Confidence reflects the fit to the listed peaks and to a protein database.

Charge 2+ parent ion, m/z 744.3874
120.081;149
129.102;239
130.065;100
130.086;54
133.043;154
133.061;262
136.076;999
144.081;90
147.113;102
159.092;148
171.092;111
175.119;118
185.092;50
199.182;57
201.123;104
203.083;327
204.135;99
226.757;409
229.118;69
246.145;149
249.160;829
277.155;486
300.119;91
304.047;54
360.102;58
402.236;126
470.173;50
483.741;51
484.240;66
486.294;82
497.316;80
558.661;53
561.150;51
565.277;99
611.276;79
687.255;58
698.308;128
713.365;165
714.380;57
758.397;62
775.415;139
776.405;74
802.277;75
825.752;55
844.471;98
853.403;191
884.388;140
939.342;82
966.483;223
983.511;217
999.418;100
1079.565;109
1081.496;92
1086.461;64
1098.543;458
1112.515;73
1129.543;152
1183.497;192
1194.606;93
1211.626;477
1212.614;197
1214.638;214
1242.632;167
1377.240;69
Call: YLIDNRPPC(+57.02)ILN, 0.99
Mods: carbamidomethylation on C9; Formula: C66H106N18O19S; Calculated monoisotopic mass: 1486.7602 Da; Precursor mass error: +0.0 ppm; Intensity explained: 52%; Bond coverage: 7 of 11; Measured neutral mass: 1486.760 Da; Cleavage: one end was not made by the enzyme; Residues whose order the peaks leave open: Y1-L2, N5-R6, P7-C9
Annotation:
120.081;149 (?)
129.102;239 (?)
130.065;100 (?)
130.086;54 (?)
133.043;154 (imm. C(cam))
133.061;262 (y1)
136.076;999 (imm. Y)
144.081;90 (?)
147.113;102 (?)
159.092;148 (?)
171.092;111 (?)
175.119;118 (?)
185.092;50 (?)
199.182;57 (?)
201.123;104 (?)
203.083;327 (?)
204.135;99 (?)
226.757;409 (?)
229.118;69 (y2-NH3)
246.145;149 (y2)
249.160;829 (a2)
277.155;486 (b2)
300.119;91 (?)
304.047;54 (?)
360.102;58 (?)
402.236;126 (?)
470.173;50 (?)
483.741;51 (y8-NH3++)
484.240;66 (?)
486.294;82 (?)
497.316;80 (?)
558.661;53 (?)
561.150;51 (?)
565.277;99 (b9++)
611.276;79 (?)
687.255;58 (?)
698.308;128 (?)
713.365;165 (y6)
714.380;57 (?)
758.397;62 (?)
775.415;139 (b6)
776.405;74 (?)
802.277;75 (?)
825.752;55 (?)
844.471;98 (?)
853.403;191 (?)
884.388;140 (?)
939.342;82 (?)
966.483;223 (y8-NH3)
983.511;217 (y8)
999.418;100 (?)
1079.565;109 (?)
1081.496;92 (?)
1086.461;64 (?)
1098.543;458 (y9)
1112.515;73 (b9-NH3)
1129.543;152 (b9)
1183.497;192 (?)
1194.606;93 (?)
1211.626;477 (y10)
1212.614;197 (?)
1214.638;214 (a10)
1242.632;167 (b10)
1377.240;69 (?)

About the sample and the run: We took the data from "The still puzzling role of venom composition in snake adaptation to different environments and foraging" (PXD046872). Sample details: material: venom (pooled per species); extract: in-solution tryptic digest (FASP); setting: wild-caught, Amazon rainforest. The digest was prepared with trypsin. Instrument = Orbitrap Exploris 480.